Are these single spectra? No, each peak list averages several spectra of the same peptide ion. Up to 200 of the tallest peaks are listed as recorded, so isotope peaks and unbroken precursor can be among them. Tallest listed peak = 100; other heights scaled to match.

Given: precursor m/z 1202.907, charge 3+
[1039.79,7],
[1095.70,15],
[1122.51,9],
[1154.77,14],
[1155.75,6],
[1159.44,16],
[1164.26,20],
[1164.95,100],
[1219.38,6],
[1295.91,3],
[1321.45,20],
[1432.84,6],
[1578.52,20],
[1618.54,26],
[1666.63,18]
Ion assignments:
1321.45 → y23++
1666.63 → b29++
1219.38 → y21-H2O++
1039.79 → b19-H3PO4++
1159.44 → y20++ or y30-H2O+++
Match: ILKS(ph)SEEVGEHTNSIINEDINKDQTDIIDEK
P(correct): 0.20
Could also be: ILKSS(ph)EEVGEHTNSIINEDINKDQTDIIDEK, 0.20; ILKSSEEVGEHTNS(ph)IINEDINKDQTDIIDEK, 0.10; ILKSSEEVGEHTNSIINEDINKDQT(ph)DIIDEK, 0.05

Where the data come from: Biological source: Plasmodium falciparum. Frag. method: CID. The fragment scans are low resolution (about ±0.5 m/z).